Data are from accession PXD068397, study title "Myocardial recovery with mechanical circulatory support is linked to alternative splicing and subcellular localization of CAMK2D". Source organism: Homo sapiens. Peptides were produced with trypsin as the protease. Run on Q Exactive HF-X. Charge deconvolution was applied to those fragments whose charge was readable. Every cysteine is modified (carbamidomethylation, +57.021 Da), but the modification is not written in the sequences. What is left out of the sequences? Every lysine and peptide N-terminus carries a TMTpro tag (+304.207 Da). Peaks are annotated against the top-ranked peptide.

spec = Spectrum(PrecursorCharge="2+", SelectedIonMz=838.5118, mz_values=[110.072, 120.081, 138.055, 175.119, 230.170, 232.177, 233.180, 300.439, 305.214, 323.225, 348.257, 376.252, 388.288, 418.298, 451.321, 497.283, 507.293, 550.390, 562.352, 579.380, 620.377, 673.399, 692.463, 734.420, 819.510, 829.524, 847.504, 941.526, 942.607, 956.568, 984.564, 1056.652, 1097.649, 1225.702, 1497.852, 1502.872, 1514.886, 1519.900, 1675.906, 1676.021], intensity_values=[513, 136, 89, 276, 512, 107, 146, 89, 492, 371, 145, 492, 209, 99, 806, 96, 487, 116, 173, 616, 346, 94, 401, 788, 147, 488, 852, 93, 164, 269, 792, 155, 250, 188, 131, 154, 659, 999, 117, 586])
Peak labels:
- b5, 847.504
- y1, 451.321
- b6, 984.564
- b4, 734.420
- y2, 579.380
- precursor, 1676.021
- Imm-H, 110.072
- b1, 376.252
- cleaved tag, 305.214
- y4, 829.524
- b2, 507.293
- y3, 692.463
- b3, 620.377
- a6, 956.568
- b7, 1097.649
- b8, 1225.702
- y2-NH3, 562.352
- y5, 942.607
- y6, 1056.652
- a5, 819.510
- a1, 348.257
Candidates: {"AMINLHIQK": "99%"}
Modifications: only the fixed ones
Formula: C63[13C]14H132N16[15N]4O18S
Calculated monoisotopic mass: 1675.0100 Da
Mass error: -0.6 ppm
Matched intensity: 67%
Bonds covered: 8 of 8
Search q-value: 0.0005
Protein match: CDGSH iron-sulfur domain-containing protein 1 (CISD1, Q9NZ45)
Stretches of unproven order: none